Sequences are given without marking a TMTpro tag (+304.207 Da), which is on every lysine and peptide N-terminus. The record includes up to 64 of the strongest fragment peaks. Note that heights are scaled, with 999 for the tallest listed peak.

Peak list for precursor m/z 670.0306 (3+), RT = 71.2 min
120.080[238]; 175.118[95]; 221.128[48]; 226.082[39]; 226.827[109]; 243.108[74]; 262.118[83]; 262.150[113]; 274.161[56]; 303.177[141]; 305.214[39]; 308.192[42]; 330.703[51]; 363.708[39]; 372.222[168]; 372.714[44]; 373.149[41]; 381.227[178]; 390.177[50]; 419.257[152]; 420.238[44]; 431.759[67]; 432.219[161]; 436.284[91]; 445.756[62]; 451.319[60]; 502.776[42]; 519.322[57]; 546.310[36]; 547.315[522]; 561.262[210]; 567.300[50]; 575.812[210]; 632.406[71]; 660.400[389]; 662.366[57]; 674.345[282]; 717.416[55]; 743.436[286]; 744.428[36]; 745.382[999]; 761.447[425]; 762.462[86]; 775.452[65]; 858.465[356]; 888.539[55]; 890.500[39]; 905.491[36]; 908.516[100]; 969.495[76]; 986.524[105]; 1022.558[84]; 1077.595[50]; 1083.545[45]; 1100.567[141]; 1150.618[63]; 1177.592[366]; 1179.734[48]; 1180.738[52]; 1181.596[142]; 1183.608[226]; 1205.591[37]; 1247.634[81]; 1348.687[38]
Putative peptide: NQLTFNQIALEEAGR, probability 0.99
Modifications: only the fixed ones | Formula: C81[13C]7H143N23[15N]2O28 | Calculated mass: 2007.0710 Da | Intensity explained: 65% | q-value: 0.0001 | Neutral mass: 2007.070 Da
Interpreted peaks: 120.08: imm(F) | 175.12: y1 | 243.11: internal NQ | 262.12: internal FN | 303.18: y3 | 305.21: whole tag | 390.18: internal FNQ | 419.26: b1 | 432.22: y4 | 519.32: a2 | 547.32: b2 | 561.26: y5 | 632.41: a3 | 660.40: b3 | 674.35: y6 | 743.44: b4-H2O | 745.38: y7 | 761.45: b4 | 858.47: y8 | 890.50: b5-H2O | 908.52: b5 | 969.50: y9-NH3 | 986.52: y9 | 1022.56: b6 | 1083.55: y10-NH3 | 1100.57: y10 | 1150.62: b7 | 1247.63: y11 | 1348.69: y12

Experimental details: The protease used was trypsin. These spectra were measured on Orbitrap Fusion Lumos.